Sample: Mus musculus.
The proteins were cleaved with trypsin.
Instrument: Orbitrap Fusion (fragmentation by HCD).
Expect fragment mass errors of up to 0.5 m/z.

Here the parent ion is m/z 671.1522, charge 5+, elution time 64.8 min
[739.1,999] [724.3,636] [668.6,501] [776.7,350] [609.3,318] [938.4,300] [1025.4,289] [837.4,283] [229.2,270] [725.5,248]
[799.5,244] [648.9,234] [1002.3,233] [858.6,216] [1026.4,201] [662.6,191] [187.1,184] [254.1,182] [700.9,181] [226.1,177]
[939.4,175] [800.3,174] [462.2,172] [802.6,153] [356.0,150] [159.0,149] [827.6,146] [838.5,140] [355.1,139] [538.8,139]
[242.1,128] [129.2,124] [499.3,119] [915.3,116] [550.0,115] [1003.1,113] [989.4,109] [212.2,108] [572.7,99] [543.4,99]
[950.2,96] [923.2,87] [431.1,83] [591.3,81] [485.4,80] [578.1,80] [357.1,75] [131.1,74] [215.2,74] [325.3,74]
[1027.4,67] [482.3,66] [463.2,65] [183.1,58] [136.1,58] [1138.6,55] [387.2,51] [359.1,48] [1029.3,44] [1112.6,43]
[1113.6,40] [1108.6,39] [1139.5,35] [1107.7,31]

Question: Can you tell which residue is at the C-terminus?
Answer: Lysine, written K.

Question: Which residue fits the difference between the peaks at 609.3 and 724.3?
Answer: The separation is 115.0, consistent with aspartate (D) at residue mass 115.0.

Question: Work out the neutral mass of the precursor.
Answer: 3350.725 Da, found by subtracting 1.00728 from the m/z and multiplying the difference by 5.

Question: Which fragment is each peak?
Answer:
462.2 y4
609.3 y5
724.3 y6
837.4 y7
938.4 y8
1025.4 y9
1138.6 y10
159.0 b2
499.3 b5
1112.6 b11
1002.3 b19^2
668.6 b19^3
700.9 b20^3
1107.7 b21^2
739.1 b21^3
776.7 b22^3
915.3 b26^3
129.2 y1-H2O
387.2 y3-H2O
591.3 y5-H2O
254.1 b3-H2O
482.3 b5-NH3
131.1 a2
463.2 y4 13C
838.5 y7 13C
939.4 y8 13C
1026.4 y9 13C
1139.5 y10 13C

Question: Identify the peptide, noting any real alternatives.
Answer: GTLQVPKPFSGPVRLHSSNPNLSTLDFGEEK
Assignment confidence: 0.99

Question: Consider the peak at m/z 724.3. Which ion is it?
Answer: It is y6 at m/z 724.3: the last 6 residues (DFGEEK), charge 1+.

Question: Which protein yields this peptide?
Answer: MKIAA0704 protein (mKIAA0704, Q6A012), residues 318 to 348 (other genes whose proteins hold it: 1).

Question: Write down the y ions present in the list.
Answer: y4, y5, y6, y7, y8, y9 and y10.

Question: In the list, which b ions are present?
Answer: b2, b5, b11, b19, b20, b21, b22 and b26.